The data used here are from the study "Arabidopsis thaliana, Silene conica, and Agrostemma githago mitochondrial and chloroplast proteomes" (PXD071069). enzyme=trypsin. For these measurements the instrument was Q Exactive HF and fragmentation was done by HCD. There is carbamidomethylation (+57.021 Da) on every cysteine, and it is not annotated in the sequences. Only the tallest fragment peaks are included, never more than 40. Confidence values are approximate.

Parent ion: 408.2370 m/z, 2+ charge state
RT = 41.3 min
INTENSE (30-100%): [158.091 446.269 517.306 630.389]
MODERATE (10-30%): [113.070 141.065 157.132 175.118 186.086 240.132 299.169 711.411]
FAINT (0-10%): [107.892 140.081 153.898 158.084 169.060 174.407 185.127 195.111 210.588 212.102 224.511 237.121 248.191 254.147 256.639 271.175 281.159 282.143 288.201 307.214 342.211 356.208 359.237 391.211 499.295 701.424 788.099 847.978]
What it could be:
* NALASALR - high
Mass error: -8.1 ppm; Explained intensity: 75%; Cleavages seen: 7 of 7; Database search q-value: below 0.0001; Residues the ladder does not order: none
Peak identities:
internal-AL-CO	157.132
a2	158.091
b2-NH3	169.060
y1	175.118
internal-AL	185.127
b2	186.086
a3	271.175
b3-H2O	281.159
b3-NH3	282.143
y2	288.201
b3	299.169
y3-NH3	342.211
y3	359.237
y4	446.269
y5-H2O	499.295
y5	517.306
y6	630.389
y7	701.424